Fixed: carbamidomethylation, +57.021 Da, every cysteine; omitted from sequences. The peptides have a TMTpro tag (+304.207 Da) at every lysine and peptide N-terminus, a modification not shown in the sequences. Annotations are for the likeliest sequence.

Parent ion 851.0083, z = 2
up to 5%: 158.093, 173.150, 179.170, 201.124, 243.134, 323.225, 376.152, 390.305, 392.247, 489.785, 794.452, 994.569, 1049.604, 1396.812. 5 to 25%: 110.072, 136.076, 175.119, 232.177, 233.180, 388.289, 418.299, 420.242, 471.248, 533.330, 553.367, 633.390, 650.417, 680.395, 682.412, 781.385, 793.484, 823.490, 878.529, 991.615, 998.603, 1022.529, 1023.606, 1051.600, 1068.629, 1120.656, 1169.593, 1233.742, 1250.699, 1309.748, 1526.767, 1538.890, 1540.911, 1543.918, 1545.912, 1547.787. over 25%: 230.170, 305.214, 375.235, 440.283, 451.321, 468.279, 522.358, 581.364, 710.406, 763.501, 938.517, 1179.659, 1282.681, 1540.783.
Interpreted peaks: immonium Y = 136.076; int LE = 243.134; cleaved tag = 305.214; a1 = 440.283; y1 = 451.321; b1 = 468.279; int LELD = 471.248; y2 = 522.358; a2 = 553.367; b2 = 581.364; y3-NH3 = 633.390; y3 = 650.417; a3 = 682.412; b3 = 710.406; y4 = 763.501; b4 = 823.490; y5 = 878.529; b5 = 938.517; y6 = 991.615; a6 = 1023.606; b6 = 1051.600; y7 = 1120.656; b7 = 1179.659; y8 = 1233.742; b8 = 1250.699
Proposed peptides: {"YLELDIQAK": "99%"}
Calculated monoisotopic mass: 1700.0006 Da; Backbone bonds with an ion: 8 of 8; Protein match: Coiled-coil domain-containing protein 141 (CCDC141, Q6ZP82); Residues: 501-509; Species: Homo sapiens; Precursor neutral mass: 1700.002 Da

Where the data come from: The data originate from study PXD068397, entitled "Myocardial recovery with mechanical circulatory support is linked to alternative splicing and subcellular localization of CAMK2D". Species of origin: Homo sapiens. Peptides were produced with trypsin as the protease. What were the spectra measured on? Q Exactive HF-X. Note that fragments of known charge are reported as if singly charged.